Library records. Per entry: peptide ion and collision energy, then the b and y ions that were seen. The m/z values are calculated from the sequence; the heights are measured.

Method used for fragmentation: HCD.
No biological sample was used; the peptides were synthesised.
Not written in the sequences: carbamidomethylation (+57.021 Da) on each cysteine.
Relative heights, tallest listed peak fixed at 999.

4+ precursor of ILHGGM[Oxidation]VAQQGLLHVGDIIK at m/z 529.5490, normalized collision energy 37
147.113[456] y1
187.144[21] y3^2+
227.175[53] b2
239.642[14] b5^2+
244.658[12] y4^2+
260.197[256] y2
261.157[20] y7^3+
313.160[293] b6^2+
362.694[92] b7^2+
364.234[151] b3
373.281[127] y3
391.232[206] y7^2+
398.213[36] b8^2+
421.256[88] b4
447.774[120] y8^2+
462.242[12] b9^2+
478.277[191] b5
488.308[27] y4
532.827[151] y10^2+
545.329[345] y5
554.782[12] b11^2+
596.856[60] y11^2+
625.313[999] b6
644.398[308] y6
660.885[28] y12^2+
724.381[529] b7
745.938[14] y14^2+
781.457[389] y7
795.418[147] b8
894.541[166] y8
923.477[21] b9
1007.625[30] y9
1064.646[147] y10
1192.705[25] y11

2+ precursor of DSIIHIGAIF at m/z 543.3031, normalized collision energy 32
166.086[999] y1
203.066[65] b2
279.170[104] y2
316.150[47] b3
368.703[11] b7^2+
404.222[30] b8^2+
429.234[25] b4
520.313[21] y5
566.293[272] b5
657.372[55] y6
679.377[209] b6
736.399[183] b7
770.456[73] y7
807.436[824] b8
883.540[34] y8
920.520[210] b9

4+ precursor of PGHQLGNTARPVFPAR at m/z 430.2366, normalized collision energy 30
146.574[14] b3^2+
172.108[73] y3^2+
175.119[139] y1
210.603[153] b4^2+
245.642[18] y4^2+
246.156[25] y2
267.145[95] b5^2+
292.140[200] b3
295.656[41] b6^2+
343.209[333] y3
343.703[13] y6^2+
344.849[28] b10^3+
352.677[76] b7^2+
377.200[21] b11^3+
410.223[33] b12^3+
420.199[313] b4
457.272[223] y8^2+
490.277[62] y4
507.796[391] y9^2+
516.770[32] b10^2+
533.283[49] b5
540.962[92] y15^3+
564.817[461] y10^2+
590.305[44] b6
593.328[999] y11^2+
614.831[146] b12^2+
649.870[127] y12^2+
686.398[79] y6
688.365[37] b13^2+
704.347[16] b7
713.899[67] y13^2+

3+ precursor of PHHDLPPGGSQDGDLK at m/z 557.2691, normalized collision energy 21
147.113[20] y1
235.119[19] b2
260.197[55] y2
300.648[22] b5^2+
349.174[430] b6^2+
397.701[95] b7^2+
410.196[20] y8^2+
426.212[32] b8^2+
454.722[22] b9^2+
487.233[79] y10^2+
498.238[32] b10^2+
535.759[999] y11^2+
547.272[32] y5
600.289[443] b5
675.331[60] y6
697.342[41] b6
705.805[91] b14^2+
718.344[34] y14^2+
762.347[57] b15^2+
762.363[57] y7
876.406[99] y9
973.458[220] y10

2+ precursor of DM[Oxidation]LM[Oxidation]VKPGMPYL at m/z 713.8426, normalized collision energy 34
132.102[400] y1
263.070[999] b2
295.165[444] y2
376.154[470] b3
392.218[889] y3
518.237[93] b9^2+
523.189[342] b4
622.258[97] b5
677.333[218] y6
805.428[133] y7

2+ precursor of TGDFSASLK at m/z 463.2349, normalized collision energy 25
147.113[73] y1
159.076[570] b2
260.197[54] y2
274.103[488] b3
326.687[35] y6^2+
347.229[93] y3
384.200[18] y7^2+
412.711[6] y8^2+
418.266[129] y4
421.172[41] b4
505.298[466] y5
508.204[27] b5
579.241[4] b6
652.366[650] y6
666.273[5] b7
767.393[999] y7
779.357[3] b8
824.415[792] y8

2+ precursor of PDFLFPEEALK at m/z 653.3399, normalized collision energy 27
147.113[143] y1
213.087[583] b2
260.197[56] y2
331.234[51] y3
360.155[681] b3
460.277[45] y4
473.239[372] b4
589.319[41] y5
620.308[239] b5
686.372[999] y6
833.440[871] y7
946.524[285] y8
1093.593[334] y9
1208.620[196] y10

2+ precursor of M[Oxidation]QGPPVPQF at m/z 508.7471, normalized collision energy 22
166.086[300] y1
276.101[42] b2
294.145[42] y2
333.123[51] b3
391.198[981] y3
430.175[10] b4
490.266[63] y4
527.228[12] b5
626.297[999] b6
723.349[25] b7
851.408[112] b8

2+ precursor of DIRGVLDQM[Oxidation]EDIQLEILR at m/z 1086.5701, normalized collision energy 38
175.119[620] y1
229.118[105] b2
288.203[117] y2
385.219[200] b3
401.287[265] y3
530.330[81] y4
541.309[67] b5
643.414[97] y5
654.393[556] b6
765.367[29] b13^2+
769.420[999] b7
771.472[104] y6
884.556[879] y7
897.479[157] b8
999.583[211] y8
1029.057[64] y17^2+
1128.626[131] y9
1288.584[51] b11
1401.668[31] b12

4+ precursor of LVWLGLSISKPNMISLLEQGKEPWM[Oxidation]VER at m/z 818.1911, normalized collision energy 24
213.160[342] b2
399.239[410] b3
512.323[204] b4
569.345[69] b5
638.311[53] y10^2+
682.429[72] b6
702.832[46] y11^2+
720.408[47] b13^2+
725.031[85] y18^3+
759.375[84] y12^2+
767.729[106] y19^3+
796.740[119] y20^3+
833.397[53] y6
834.435[171] y21^3+
859.433[89] y14^2+
863.445[422] y22^3+
901.140[196] y23^3+
920.147[999] y24^3+
956.511[77] b25^3+
957.842[295] y25^3+
981.495[93] y16^2+
1019.868[738] y26^3+
1087.043[102] y18^2+

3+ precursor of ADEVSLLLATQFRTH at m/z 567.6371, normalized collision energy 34
156.077[816] y1
187.071[994] b2
257.124[79] y2
316.114[712] b3
344.680[24] y5^2+
395.204[156] y6^2+
413.226[127] y3
415.182[54] b4
430.722[218] y7^2+
487.264[272] y8^2+
502.214[24] b5
543.806[251] y9^2+
560.294[326] y4
600.348[71] y10^2+
615.298[14] b6
643.864[210] y11^2+
688.353[304] y5
693.399[72] y12^2+
728.383[15] b7
757.920[18] y13^2+
789.400[673] y6
815.433[18] y14^2+
860.437[999] y7
973.521[614] y8
1086.605[226] y9
1199.690[29] y10
1286.722[47] y11

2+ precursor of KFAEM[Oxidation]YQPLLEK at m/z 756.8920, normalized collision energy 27
147.113[408] y1
276.155[522] y2
347.208[124] b3
389.239[429] y3
457.707[214] b7^2+
476.250[132] b4
502.324[41] y4
506.234[204] b8^2+
562.776[108] b9^2+
599.376[999] y5
619.310[73] y10^2+
619.318[73] b10^2+
623.286[75] b5
683.839[59] b11^2+
692.844[204] y11^2+
727.435[127] y6
786.349[145] b6
890.498[224] y7
914.408[733] b7
1037.534[197] y8
1124.544[413] b9
1166.576[188] y9
1237.613[940] y10
1237.629[940] b10
1366.671[281] b11
1384.682[383] y11

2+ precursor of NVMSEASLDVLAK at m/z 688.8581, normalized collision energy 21
147.113[68] y1
214.119[691] b2
218.150[110] y2
331.234[74] y3
345.159[224] b3
430.302[22] y4
432.191[92] b4
545.329[65] y5
561.234[61] b5
582.302[238] y11^2+
631.837[37] y12^2+
658.413[82] y6
719.303[14] b7
745.445[260] y7
816.483[304] y8
945.525[174] y9
1032.557[677] y10
1159.566[20] b11
1163.598[999] y11